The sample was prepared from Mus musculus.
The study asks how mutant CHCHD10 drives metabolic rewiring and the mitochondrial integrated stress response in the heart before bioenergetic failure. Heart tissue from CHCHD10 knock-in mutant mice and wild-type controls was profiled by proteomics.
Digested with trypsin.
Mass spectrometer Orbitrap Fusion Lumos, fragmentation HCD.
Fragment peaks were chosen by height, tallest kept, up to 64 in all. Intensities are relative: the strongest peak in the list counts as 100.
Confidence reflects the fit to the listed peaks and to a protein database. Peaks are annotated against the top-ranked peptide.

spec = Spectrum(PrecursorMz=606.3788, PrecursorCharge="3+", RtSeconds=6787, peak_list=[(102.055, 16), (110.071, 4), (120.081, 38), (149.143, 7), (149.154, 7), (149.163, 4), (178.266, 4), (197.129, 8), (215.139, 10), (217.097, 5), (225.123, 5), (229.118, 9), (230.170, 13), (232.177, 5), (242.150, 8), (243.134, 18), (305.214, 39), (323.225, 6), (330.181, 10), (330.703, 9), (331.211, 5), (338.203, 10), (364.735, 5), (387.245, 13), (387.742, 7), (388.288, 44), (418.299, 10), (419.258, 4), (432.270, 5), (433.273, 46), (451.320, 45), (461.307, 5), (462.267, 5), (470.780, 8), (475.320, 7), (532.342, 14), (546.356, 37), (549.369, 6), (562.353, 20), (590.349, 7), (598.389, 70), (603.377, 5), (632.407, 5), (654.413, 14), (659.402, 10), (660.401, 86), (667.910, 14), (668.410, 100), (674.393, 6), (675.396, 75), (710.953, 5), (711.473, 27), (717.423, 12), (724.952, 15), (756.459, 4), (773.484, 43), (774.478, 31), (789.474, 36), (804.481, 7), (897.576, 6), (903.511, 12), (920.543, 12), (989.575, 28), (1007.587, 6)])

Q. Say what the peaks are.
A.
660.40 → b4
598.39 → y2
451.32 → y1
773.48 → b5
305.21 → tag ion
120.08 → imm(F)
989.58 → b7-H2O
711.47 → y3
532.34 → b3
418.30 → b1
475.32 → b2
897.58 → y5
1007.59 → b7
632.41 → a4
756.46 → b5-NH3

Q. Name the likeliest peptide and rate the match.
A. (+304.21)-LGGQLFSVIFK(+304.21) (very strong)

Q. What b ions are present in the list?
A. b1, b2, b3, b4, b5 and b7.

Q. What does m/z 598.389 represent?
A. The peak at m/z 598.389 belongs to y2, i.e. the last 2 residues (FK), charge 1+.

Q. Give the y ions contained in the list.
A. y1, y2, y3 and y5.